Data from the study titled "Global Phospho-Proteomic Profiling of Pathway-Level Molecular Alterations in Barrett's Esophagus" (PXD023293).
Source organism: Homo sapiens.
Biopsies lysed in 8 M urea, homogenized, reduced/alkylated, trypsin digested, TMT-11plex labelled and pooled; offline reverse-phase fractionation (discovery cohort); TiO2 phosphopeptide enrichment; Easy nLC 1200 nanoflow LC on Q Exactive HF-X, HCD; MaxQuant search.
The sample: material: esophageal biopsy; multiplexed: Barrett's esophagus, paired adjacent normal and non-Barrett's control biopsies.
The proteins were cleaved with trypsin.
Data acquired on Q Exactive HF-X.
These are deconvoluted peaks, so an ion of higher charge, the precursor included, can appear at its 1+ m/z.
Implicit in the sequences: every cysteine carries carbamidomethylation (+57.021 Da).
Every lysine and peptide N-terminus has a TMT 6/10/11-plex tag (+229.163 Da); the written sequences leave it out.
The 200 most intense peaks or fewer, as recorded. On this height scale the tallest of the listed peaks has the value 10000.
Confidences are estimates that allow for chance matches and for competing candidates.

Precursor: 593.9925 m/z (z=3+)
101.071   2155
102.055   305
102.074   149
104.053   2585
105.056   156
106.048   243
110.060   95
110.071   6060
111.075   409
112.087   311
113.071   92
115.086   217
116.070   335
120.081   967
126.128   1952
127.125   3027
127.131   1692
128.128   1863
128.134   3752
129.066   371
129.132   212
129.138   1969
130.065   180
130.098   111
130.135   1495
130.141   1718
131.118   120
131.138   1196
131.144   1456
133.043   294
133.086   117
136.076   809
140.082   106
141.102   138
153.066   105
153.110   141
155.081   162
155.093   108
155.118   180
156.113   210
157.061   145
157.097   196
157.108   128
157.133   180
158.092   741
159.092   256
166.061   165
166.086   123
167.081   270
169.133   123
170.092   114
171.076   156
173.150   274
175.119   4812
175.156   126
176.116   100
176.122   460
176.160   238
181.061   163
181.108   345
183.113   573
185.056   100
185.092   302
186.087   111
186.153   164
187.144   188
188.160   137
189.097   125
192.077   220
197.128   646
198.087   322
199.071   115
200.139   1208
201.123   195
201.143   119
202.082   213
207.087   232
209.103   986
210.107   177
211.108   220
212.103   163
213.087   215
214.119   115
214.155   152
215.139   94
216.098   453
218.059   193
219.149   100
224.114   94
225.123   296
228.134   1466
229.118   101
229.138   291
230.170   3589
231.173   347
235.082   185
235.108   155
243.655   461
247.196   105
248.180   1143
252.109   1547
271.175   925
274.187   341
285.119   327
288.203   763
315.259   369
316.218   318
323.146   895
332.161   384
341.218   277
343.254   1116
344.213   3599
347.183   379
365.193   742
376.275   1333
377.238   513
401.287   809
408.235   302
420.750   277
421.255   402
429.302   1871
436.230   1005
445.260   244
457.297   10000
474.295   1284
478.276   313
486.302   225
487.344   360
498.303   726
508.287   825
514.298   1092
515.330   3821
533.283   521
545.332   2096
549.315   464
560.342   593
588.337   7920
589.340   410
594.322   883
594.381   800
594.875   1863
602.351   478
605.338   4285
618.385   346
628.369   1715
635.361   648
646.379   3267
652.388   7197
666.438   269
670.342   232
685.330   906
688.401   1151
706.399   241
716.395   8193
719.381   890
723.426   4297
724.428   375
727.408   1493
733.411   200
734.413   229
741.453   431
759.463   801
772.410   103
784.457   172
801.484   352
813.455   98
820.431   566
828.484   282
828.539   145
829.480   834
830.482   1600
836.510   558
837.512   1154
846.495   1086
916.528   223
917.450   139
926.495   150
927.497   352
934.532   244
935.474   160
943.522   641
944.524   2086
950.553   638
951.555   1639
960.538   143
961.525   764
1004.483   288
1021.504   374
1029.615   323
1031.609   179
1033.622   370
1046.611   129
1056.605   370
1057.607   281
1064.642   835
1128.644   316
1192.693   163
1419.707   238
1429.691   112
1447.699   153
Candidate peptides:
1) LMATLSNTNPSFVR - almost certain
Modified residues: only the fixed ones
Elemental formula: C75[13C]4H131N20[15N]O23S
Calculated monoisotopic mass: 1778.9552 Da
Matched intensity: 33%
Bonds covered: 13 of 13
Protein match: Myosin-14 (MYH14, Q7Z406)
Position in protein: 681-694
Taxon: Homo sapiens
Residues the ladder does not order: none
Ions assigned:
| m/z | ion |
|---|---|
| 175.119 | y1 +R |
| 274.187 | y2 +V |
| 421.255 | y3 +F |
| 508.287 | y4 +S |
| 605.338 | y5 +P |
| 719.381 | y6 +N |
| 820.431 | y7 +T |
| 1021.504 | y9 +SN |
| 436.230 | y12³⁺ +ATL |
| 343.254 | b1 +L |
| 474.295 | b2 +M |
| 545.332 | b3 +A |
| 646.379 | b4 +T |
| 759.463 | b5 +L |
| 846.495 | b6 +S |
| 960.538 | b7 +N |
| 157.108 | y1-H2O |
| 158.092 | y1-NH3 |
| 917.450 | y8-NH3 |
| 1004.483 | y9-NH3 |
| 1419.707 | y13-H2O |
| 628.369 | b4-H2O |
| 741.453 | b5-H2O |
| 828.484 | b6-H2O |
| 315.259 | a1 |
| 618.385 | a4 |
| 332.161 | int PSF |
| 104.053 | Imm-M |
| 112.087 | Imm-R-NH3 |
| 120.081 | Imm-F |
| 230.170 | intact tag |
| 126.128 | reporter ion |
| 127.125 | reporter ion |
| 127.131 | reporter ion |
| 128.128 | reporter ion |
| 128.134 | reporter ion |
| 129.132 | reporter ion |
| 129.138 | reporter ion |
| 130.135 | reporter ion |
| 130.141 | reporter ion |
| 131.138 | reporter ion |
| 131.144 | reporter ion |
| 105.056 | Imm-M isotope |
| 176.122 | y1 isotope |
| 231.173 | intact tag isotope |